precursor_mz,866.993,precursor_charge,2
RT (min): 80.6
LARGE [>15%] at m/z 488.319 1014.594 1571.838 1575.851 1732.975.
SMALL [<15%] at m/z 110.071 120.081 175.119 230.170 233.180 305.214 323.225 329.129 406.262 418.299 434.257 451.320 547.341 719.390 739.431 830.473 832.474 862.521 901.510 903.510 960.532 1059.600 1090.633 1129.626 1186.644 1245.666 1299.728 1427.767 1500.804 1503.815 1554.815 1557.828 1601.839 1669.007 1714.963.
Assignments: 175.12 = y1, 488.32 = y4, 830.47 = y8, 901.51 = y9, 1014.59 = y10, 1129.63 = y11, 1186.64 = y12, 1299.73 = y13, 434.26 = b1, 547.34 = b2, 719.39 = b4, 832.47 = b5, 903.51 = b6, 960.53 = b7, 1059.60 = b8, 1245.67 = b10, 1427.77 = b12-H2O, 406.26 = a1, 1732.98 = prec, 305.21 = intact tag
Proposed peptide: [+304.2071]-EIGDIAGVADVTIR (confident)
Elemental formula: C69[13C]7H130N18[15N]2O25
Matched intensity: 60%
Bonds covered: 10 of 13
Protein match: Transcription initiation factor IIB (Gtf2b, P62916)
Residues: 273-286
Order not shown by the fragments: A9-D10, V11-I13

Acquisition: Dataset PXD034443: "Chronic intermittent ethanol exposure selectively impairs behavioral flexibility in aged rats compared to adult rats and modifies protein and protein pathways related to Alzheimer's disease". The sample was obtained from Rattus norvegicus. Cleavage enzyme: trypsin. Instrument of acquisition: Q Exactive HF.